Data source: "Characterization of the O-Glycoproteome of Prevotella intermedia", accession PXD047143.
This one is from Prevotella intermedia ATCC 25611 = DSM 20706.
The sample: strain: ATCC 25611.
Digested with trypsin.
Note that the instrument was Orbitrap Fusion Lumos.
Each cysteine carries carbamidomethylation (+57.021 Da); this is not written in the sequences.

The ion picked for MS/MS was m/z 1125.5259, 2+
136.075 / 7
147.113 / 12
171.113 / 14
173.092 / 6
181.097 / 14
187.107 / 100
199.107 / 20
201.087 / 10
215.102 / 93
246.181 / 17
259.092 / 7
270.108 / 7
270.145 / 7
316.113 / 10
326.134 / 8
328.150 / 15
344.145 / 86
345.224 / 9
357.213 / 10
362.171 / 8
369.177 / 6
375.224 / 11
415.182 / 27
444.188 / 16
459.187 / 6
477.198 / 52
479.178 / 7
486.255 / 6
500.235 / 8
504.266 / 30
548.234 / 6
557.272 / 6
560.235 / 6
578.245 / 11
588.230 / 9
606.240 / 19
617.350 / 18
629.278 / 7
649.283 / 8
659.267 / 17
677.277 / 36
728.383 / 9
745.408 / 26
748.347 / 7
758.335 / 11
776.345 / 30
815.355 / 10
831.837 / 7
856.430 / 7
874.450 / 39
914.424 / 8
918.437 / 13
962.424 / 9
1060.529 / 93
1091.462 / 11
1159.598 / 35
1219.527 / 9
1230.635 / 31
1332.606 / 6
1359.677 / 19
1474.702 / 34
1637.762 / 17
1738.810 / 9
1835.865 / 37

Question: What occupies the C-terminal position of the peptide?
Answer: Lysine [K].

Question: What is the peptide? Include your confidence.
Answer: DVEAPTYDEAVWEQIEEVK, 99%

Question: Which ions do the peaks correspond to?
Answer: 147.113: y1; 246.181: y2; 375.224: y3; 504.266: y4; 617.350: y5; 745.408: y6; 874.450: y7; 1060.529: y8; 1159.598: y9; 1230.635: y10; 1359.677: y11; 1474.702: y12; 1637.762: y13; 1738.810: y14; 1835.865: y15; 918.437: y15^2+; 215.102: b2; 344.145: b3; 415.182: b4; 776.345: b7; 357.213: y3-H2O; 486.255: y4-H2O; 728.383: y6-NH3; 326.134: b3-H2O; 758.335: b7-H2O; 187.107: a2; 748.347: a7; 171.113: int(AV); 173.092: int(EA-CO); 181.097: int(PT-H2O); 199.107: int(PT); 201.087: int(EA); 259.092: int(EE); 270.145: int(APT); 316.113: int(DEA); 362.171: int(PTY); 444.188: int(WEQ); 477.198: int(PTYD); 479.178: int(YDEA); 500.235: int(EQIE); 557.272: int(WEQI); 606.240: int(PTYDE); 677.277: int(PTYDEA); 136.075: Y immonium

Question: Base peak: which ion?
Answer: mz=187.107; ion=a2; description=the first 2 residues (DV), charge 1+, minus CO

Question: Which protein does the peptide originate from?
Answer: Putative oxidoreductase (PIOMA14_I_1188, A0A0S3UJT7), residues 296 to 314; it is shared, with other genes numbering 3.

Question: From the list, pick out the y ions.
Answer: y1, y2, y3, y4, y5, y6, y7, y8, y9, y10, y11, y12, y13, y14 and y15.